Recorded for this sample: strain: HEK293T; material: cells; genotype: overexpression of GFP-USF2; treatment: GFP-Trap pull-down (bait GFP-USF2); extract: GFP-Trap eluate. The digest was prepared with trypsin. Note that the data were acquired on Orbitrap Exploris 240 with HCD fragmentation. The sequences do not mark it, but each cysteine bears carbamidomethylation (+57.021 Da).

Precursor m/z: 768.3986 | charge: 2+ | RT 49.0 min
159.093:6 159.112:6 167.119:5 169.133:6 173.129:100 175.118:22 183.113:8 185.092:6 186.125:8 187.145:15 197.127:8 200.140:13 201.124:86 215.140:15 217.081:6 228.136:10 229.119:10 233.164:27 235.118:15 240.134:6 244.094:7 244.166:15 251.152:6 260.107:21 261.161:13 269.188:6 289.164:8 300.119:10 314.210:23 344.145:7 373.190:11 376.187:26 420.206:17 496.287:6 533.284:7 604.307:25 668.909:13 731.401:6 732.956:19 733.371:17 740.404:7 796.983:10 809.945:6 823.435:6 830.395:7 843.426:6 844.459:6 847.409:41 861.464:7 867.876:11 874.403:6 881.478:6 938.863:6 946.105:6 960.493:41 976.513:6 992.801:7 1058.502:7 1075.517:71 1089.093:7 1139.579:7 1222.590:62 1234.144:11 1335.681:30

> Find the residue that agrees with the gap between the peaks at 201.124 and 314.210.
The spacing comes out at 113.086. That corresponds to leucine or isoleucine (L/I), residue mass 113.084.

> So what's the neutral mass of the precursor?
(m/z − 1.00728) × 2 = 1534.783 Da.

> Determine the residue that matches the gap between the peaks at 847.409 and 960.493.
The residue matching the gap of 113.084 is leucine or isoleucine (L/I), residue mass 113.084.

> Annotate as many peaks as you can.
175.118: y1+ +R, 289.164: y2+ +N, 420.206: y3+ +M, 533.284: y4+ +I, 733.371: y6+ +EA, 847.409: y7+ +N, 960.493: y8+ +L, 1075.517: y9+ +D, 1222.590: y10+ +F, 1335.681: y11+ +L, 201.124: b2+ +SI, 314.210: b3+ +L, 830.395: y7-NH3+, 1058.502: y9-NH3+, 183.113: b2-H2O+, 173.129: a2+, 200.140: internal LN-CO, 228.136: internal LN, 229.119: internal DL, 233.164: internal LF-CO, 244.094: internal NE, 261.161: internal LF, 376.187: internal LFD

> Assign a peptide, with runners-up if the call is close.
SILFDLNEAIMNR
Confidence in the match: 0.99
Close rivals: nothing close